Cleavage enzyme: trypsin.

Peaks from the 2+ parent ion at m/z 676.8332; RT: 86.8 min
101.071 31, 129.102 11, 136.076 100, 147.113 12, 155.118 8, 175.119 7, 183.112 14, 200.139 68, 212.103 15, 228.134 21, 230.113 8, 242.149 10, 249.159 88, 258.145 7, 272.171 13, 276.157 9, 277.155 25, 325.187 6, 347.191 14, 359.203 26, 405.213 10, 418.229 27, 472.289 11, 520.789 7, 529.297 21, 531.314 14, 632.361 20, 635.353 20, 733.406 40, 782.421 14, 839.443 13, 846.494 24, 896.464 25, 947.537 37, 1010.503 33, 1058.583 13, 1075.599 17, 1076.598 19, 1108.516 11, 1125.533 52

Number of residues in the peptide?
12 amino acid residues.

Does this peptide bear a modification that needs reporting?
No, none to report.

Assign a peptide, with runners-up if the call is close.
NLDNGGFYISPR
Confidence: 99%

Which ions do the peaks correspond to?
ion	m/z
y1	175.119
y2	272.171
y3	359.203
y4	472.289
y5	635.353
y6	782.421
y7	839.443
y8	896.464
y9	1010.503
y10	1125.533
b2	228.134
y10-17	1108.516
a2	200.139
internal YI-28	249.159
internal YI	277.155
imm Y	136.076